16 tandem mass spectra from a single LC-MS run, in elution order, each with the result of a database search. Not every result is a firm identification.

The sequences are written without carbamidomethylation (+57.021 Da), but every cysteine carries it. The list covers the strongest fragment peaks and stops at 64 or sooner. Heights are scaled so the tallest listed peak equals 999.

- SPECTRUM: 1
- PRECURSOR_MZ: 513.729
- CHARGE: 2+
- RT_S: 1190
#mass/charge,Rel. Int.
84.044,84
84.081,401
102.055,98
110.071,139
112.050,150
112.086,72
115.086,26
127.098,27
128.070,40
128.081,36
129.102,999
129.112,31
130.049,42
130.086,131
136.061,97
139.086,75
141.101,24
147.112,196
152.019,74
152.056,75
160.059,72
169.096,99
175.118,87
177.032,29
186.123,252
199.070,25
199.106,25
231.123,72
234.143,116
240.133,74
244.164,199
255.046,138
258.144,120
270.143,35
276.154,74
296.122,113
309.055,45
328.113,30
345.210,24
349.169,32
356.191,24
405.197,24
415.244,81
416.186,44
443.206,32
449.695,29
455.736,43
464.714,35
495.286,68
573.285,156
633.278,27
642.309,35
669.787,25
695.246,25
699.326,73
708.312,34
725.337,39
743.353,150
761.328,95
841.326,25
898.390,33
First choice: GKTS[+79.9663]PAEEK 85% / GKT[+79.9663]SPAEEK 5%
Chemical formula: C39H68N11O19P | Residues the ladder does not order: G1-K2, T3-S4, P5-A6
Marked peaks (first sequence):
- 84.044: immonium E-H2O
- 84.081: immonium K-NH3
- 102.055: immonium E
- 129.102: y1-H2O+
- 130.086: y1-NH3+
- 147.112: y1+
- 169.096: b2-NH3+
- 186.123: b2+
- 258.144: y2-H2O+
- 270.143: b3-NH3+
- 276.154: y2+
- 356.191: b4-H3PO4+
- 405.197: y3+
- 573.285: y5+
- 642.309: y6-H3PO4+
- 743.353: y7-H3PO4+
- 841.326: y7+

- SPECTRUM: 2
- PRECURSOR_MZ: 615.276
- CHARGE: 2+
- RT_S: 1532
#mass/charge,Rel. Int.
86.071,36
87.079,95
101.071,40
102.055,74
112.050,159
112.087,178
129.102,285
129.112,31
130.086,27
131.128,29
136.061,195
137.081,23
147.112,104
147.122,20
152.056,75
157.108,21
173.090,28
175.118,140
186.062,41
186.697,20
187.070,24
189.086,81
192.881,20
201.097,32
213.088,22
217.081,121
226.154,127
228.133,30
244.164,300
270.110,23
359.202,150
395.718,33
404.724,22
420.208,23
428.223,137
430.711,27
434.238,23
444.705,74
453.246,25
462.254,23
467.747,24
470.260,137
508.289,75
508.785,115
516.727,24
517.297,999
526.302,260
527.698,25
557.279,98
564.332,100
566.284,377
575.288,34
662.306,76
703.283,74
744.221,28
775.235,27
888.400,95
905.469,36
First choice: unknown

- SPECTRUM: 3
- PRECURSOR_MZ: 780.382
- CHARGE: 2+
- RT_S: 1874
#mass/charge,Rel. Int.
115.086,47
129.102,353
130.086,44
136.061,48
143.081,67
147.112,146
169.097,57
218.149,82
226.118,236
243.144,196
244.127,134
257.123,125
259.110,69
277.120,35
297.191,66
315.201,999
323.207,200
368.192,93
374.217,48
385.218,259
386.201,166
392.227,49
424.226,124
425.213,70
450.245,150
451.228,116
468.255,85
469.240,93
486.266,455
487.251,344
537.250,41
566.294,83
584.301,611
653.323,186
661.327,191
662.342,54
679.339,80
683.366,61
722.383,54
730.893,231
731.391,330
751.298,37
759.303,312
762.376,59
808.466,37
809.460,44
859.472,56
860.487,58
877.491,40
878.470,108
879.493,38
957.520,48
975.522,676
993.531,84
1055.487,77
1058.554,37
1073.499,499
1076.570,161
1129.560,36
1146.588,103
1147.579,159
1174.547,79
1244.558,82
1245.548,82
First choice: none found

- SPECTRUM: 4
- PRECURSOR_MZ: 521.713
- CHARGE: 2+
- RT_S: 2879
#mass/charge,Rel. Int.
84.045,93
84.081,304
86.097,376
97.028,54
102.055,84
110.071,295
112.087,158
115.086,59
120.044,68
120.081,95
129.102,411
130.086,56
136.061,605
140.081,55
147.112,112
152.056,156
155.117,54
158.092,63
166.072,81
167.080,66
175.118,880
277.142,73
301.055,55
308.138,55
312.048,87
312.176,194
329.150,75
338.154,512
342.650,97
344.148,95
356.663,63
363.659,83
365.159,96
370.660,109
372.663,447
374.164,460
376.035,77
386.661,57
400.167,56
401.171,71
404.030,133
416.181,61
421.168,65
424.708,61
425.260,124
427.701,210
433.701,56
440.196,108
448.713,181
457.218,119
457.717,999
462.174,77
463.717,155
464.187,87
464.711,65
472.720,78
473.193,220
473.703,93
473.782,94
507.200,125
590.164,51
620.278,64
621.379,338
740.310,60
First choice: not identified

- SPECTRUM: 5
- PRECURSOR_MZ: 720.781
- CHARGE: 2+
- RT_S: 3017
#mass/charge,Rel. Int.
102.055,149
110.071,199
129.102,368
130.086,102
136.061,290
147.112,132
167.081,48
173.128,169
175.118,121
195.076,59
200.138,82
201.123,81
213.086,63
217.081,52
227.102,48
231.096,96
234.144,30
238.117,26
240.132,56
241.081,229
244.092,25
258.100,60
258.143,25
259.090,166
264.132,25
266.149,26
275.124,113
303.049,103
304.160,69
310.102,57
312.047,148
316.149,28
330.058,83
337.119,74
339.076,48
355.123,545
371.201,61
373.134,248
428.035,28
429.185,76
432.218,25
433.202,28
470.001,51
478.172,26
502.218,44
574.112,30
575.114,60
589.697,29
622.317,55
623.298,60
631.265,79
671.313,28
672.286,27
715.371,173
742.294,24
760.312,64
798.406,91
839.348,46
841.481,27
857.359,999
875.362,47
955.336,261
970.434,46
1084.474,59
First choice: EENLPEES[+79.9663]EER 99%
Chemical formula: C54H86N15O29P | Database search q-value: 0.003 | Residues the ladder does not order: P5-S8
Marked peaks:
- 102.055: a1+
- 175.118: y1+
- 227.102: PE internal
- 231.096: a2+
- 241.081: b2-H2O+
- 244.092: EN internal
- 259.090: b2+
- 304.160: y2+
- 355.123: b3-H2O+
- 373.134: b3+
- 429.185: y7-H3PO4++
- 433.202: y3+
- 478.172: y7++
- 502.218: y4-H3PO4+
- 631.265: y5-H3PO4+
- 760.312: y6-H3PO4+
- 857.359: y7-H3PO4+
- 955.336: y7+
- 970.434: y8-H3PO4+

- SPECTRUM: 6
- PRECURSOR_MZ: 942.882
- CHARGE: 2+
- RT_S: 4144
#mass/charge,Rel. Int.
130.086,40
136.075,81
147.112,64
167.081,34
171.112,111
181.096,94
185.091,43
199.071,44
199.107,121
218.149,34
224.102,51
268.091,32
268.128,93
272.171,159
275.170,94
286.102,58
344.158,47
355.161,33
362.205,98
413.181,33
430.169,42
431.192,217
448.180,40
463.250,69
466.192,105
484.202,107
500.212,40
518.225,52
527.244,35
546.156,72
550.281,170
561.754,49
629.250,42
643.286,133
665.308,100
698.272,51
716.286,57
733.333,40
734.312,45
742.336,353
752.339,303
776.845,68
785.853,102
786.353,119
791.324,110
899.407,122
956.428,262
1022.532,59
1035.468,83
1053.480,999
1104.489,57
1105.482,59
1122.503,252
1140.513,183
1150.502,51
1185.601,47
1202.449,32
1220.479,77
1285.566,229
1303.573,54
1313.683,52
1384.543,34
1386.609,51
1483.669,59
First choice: ESSPTYS[+79.9663]PGFSDSTSGAK 99%
Chemical formula: C76H114N19O35P | Taxon: Rattus norvegicus | Residues the ladder does not order: E1-S3, P4-Y6
Marked peaks:
- 130.086: y1-NH3+
- 136.075: immonium Y
- 147.112: y1+
- 167.081: SP-H2O internal
- 171.112: PT-CO internal
- 181.096: PT-H2O internal
- 185.091: SP internal
- 199.071: b2-H2O+
- 199.107: PT internal
- 218.149: y2+
- 275.170: y3+
- 286.102: b3-H2O+
- 362.205: y4+
- 463.250: y5+
- 484.202: b5-H2O+
- 527.244: y11++
- 550.281: y6+
- 561.754: y12-H3PO4++
- 643.286: y13-H3PO4++
- 665.308: y7+
- 742.336: y15-H3PO4++
- 752.339: y8+
- 785.853: y16-H3PO4++
- 786.353: y16-H3PO4++ isotope
- 791.324: y15++
- 899.407: y9+
- 956.428: y10+
- 1035.468: y11-H2O+
- 1053.480: y11+
- 1122.503: y12-H3PO4+
- 1220.479: y12+
- 1285.566: y13-H3PO4+
- 1386.609: y14-H3PO4+
- 1483.669: y15-H3PO4+

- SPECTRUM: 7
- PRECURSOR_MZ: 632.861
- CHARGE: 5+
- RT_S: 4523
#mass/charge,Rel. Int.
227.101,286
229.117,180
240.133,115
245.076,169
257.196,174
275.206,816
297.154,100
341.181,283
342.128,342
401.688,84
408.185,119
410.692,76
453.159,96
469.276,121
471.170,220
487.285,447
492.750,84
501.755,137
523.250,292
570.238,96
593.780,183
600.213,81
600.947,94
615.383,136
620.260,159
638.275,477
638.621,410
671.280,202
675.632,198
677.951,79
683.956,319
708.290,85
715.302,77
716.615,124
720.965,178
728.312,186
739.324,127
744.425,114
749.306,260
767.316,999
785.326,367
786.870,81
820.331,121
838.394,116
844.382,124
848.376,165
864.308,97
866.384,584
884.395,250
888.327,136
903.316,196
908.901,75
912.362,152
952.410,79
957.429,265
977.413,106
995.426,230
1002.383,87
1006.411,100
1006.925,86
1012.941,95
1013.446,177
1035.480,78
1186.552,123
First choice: unknown

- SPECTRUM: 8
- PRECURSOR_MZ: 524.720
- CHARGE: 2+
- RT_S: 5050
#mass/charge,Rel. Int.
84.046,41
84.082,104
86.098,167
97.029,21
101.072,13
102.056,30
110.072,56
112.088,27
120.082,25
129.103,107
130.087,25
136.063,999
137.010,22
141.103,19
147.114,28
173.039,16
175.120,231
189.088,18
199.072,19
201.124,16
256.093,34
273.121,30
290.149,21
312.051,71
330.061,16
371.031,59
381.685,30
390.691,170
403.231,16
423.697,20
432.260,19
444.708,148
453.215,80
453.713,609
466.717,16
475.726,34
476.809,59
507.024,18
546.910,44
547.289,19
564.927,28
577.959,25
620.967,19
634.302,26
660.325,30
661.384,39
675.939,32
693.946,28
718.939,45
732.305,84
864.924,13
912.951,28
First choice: no confident match

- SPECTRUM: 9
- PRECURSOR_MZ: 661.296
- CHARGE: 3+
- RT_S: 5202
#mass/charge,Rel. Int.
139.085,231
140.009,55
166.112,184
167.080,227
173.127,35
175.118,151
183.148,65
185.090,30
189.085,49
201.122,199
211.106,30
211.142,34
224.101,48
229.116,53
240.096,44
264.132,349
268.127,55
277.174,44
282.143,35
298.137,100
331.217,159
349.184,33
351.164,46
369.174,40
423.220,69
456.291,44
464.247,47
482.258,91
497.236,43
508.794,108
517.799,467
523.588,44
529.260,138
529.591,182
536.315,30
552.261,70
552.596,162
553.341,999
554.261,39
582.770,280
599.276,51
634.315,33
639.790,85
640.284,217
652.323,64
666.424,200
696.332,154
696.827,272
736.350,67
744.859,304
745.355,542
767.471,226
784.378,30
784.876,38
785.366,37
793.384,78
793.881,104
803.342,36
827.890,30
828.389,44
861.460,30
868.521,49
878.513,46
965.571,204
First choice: none found

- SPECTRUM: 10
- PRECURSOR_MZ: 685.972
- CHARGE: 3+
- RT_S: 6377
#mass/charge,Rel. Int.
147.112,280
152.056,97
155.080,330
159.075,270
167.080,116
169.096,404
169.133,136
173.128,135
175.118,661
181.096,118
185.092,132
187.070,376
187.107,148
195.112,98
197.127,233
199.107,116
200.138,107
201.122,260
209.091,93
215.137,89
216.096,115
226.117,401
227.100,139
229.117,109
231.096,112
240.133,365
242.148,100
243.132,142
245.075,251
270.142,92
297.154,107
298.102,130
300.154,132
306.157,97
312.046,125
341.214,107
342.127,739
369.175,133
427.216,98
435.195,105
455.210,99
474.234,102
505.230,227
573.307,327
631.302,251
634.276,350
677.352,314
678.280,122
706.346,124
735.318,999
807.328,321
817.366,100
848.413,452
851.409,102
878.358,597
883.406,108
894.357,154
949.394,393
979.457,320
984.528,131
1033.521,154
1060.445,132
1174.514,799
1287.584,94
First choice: NLS[+79.9663]PPSVSSQMITEESNR 65% / NLSPPS[+79.9663]VSSQMITEESNR 10% / NLSPPSVS[+79.9663]SQMITEESNR 10% / NLSPPSVSS[+79.9663]QMITEESNR 10%
Marked peaks (first sequence):
- 175.118: y1+
- 200.138: a2+
- 297.154: b3-H3PO4+
- 474.234: QMIT internal
- 505.230: y4+
- 634.276: y5+
- 677.352: b7-H3PO4+
- 735.318: y6+
- 848.413: y7+
- 851.409: b9-H3PO4+
- 949.394: b9+
- 979.457: y8+
- 1060.445: b10-NH3+

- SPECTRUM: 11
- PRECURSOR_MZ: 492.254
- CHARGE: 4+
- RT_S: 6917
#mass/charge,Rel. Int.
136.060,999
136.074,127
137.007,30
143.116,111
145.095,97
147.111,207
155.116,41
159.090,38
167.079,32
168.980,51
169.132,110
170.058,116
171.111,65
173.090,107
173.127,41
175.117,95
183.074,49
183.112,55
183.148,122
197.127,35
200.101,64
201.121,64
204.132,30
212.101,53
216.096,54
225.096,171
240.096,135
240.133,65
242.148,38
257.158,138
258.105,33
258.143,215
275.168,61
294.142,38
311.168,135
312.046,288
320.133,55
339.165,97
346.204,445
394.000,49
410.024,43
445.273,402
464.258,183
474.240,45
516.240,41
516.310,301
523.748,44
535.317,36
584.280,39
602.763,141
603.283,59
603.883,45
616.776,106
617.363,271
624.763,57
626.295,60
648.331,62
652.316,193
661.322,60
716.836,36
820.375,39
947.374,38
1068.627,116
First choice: no confident match

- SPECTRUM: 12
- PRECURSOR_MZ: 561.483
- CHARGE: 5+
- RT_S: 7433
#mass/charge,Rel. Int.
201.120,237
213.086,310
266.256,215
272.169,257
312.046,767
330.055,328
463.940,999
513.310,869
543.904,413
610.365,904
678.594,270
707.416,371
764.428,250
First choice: unidentified

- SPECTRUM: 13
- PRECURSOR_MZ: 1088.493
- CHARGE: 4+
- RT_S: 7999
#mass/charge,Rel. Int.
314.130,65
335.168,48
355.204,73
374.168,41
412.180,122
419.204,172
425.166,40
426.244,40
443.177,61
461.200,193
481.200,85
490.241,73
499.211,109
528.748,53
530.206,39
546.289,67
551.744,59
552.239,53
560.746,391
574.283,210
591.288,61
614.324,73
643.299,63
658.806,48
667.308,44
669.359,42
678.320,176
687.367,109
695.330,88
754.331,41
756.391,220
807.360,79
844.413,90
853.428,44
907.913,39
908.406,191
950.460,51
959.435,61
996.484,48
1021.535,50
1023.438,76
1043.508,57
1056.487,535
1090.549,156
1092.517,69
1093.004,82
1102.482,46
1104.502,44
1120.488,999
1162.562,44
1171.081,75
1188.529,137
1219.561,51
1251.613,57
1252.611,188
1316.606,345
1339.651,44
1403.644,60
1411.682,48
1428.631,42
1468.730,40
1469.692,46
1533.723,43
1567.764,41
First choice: SPFEIIS[+79.9663]PPAS[+79.9663]PPEMTGQRVPSAPGQESPVPDTESTAPM[+15.9949]R 75% / SPFEIIS[+79.9663]PPASPPEMTGQRVPS[+79.9663]APGQESPVPDTESTAPM[+15.9949]R 5%
Marked peaks (first sequence):
- 314.130: ESP internal
- 355.204: y3-CH4SO+
- 374.168: PFE internal
- 412.180: PGQE internal
- 419.204: y3+
- 426.244: y4-CH4SO+
- 443.177: PDTE internal
- 461.200: b4+
- 490.241: y4+
- 499.211: PGQES internal
- 528.748: y10-CH4SO++
- 530.206: PDTES internal
- 546.289: a5+
- 551.744: y10-H2O++
- 552.239: y10-NH3++
- 560.746: y10++
- 574.283: b5+
- 591.288: y5+
- 614.324: y6-CH4SO+
- 658.806: y12++
- 669.359: b6-H2O+
- 678.320: y6+
- 687.367: b6+
- 756.391: b7-H3PO4+
- 807.360: y7+
- 844.413: y8-CH4SO+
- 907.913: y17++
- 908.406: y8+
- 959.435: y9-CH4SO+
- 1021.535: b10-H3PO4+
- 1023.438: y9+
- 1056.487: y10-CH4SO+
- 1102.482: y10-H2O+
- 1120.488: y10+
- 1188.529: b11-H3PO4+
- 1219.561: y11+
- 1252.611: y12-CH4SO+
- 1316.606: y12+
- 1403.644: y13+

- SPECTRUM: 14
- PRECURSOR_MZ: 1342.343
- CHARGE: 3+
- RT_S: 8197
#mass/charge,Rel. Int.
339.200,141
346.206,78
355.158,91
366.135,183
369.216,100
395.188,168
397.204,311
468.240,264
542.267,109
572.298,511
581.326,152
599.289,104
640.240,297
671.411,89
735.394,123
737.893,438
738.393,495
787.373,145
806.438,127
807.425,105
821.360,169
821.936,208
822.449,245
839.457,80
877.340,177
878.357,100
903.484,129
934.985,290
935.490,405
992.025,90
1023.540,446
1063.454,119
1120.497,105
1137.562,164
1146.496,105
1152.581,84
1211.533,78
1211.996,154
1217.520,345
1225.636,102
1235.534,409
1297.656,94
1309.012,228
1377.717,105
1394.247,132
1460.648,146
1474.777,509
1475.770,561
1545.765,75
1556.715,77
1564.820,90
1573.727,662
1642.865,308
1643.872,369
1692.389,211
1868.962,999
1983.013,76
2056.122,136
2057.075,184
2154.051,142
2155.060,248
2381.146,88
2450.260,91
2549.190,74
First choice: none found

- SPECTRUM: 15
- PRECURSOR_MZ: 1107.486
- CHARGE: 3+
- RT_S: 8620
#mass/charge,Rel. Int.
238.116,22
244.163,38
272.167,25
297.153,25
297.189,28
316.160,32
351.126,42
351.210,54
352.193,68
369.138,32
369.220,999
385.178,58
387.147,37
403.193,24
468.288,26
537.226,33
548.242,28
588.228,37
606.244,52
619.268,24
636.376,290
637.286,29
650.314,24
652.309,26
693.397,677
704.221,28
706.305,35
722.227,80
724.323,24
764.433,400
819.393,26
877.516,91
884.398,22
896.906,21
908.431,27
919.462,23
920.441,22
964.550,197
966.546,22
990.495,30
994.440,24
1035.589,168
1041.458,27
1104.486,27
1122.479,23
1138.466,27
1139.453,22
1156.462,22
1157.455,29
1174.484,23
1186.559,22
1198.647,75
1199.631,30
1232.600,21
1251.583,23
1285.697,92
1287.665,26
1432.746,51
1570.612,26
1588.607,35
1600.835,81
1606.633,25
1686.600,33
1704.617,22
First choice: unassigned

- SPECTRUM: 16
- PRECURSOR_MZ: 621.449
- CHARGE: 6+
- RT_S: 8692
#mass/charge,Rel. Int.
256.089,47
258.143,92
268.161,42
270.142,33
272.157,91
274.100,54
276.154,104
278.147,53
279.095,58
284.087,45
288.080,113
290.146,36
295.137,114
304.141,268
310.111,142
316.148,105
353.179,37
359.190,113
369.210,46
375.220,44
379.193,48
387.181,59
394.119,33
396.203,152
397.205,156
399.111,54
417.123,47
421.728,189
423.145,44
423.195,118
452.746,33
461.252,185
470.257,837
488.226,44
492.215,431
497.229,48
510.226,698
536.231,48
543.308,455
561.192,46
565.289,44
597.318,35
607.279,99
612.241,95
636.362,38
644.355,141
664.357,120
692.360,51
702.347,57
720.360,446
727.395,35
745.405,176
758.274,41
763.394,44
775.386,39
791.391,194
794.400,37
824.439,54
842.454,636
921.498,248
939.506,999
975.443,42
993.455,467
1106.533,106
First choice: GHDLSPLASDILT[+79.9663]NTSGSMDEGDDYLPPTTPAVEK 25% / GHDLSPLASDILTNTS[+79.9663]GSMDEGDDYLPPTTPAVEK 25% / GHDLSPLASDILTNTSGS[+79.9663]MDEGDDYLPPTTPAVEK 20% / GHDLSPLASDILTNT[+79.9663]SGSMDEGDDYLPPTTPAVEK 15%
Marked peaks (first sequence):
- 256.089: ASD-H2O internal
- 258.143: y2-H2O+
- 268.161: PAV internal
- 270.142: TPA internal
- 272.157: y5++
- 274.100: ASD internal
- 276.154: y2+
- 279.095: DY internal
- 288.080: GDD internal
- 295.137: b6-H2O++
- 304.141: b6++
- 310.111: b3+
- 316.148: DLS internal
- 369.210: SPLA internal
- 375.220: y3+
- 387.181: LASD internal
- 394.119: DDY internal
- 396.203: b8++
- 397.205: PPTT internal
- 417.123: DEGD internal
- 421.728: y8++
- 423.195: b4+
- 461.252: y9-H2O++
- 470.257: y9++
- 488.226: b10-H2O++
- 492.215: b5-H2O+
- 497.229: b10++
- 510.226: b5+
- 543.308: y5+
- 565.289: PPTTPA internal
- 597.318: PLASDI internal
- 607.279: b6+
- 644.355: y6+
- 702.347: b7-H2O+
- 720.360: b7+
- 727.395: y7-H2O+
- 745.405: y7+
- 791.391: b8+
- 824.439: y8-H2O+
- 842.454: y8+
- 921.498: y9-H2O+
- 939.506: y9+
- 975.443: b10-H2O+
- 993.455: b10+
- 1106.533: b11+

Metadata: Species listed for the study: Macaca mulatta and Rattus norvegicus. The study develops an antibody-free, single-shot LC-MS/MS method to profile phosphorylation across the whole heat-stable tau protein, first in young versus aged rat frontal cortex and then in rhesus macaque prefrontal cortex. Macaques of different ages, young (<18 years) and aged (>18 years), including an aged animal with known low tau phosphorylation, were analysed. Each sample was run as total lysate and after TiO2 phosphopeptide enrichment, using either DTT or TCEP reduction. The protease here was trypsin. MS instrument: Q Exactive.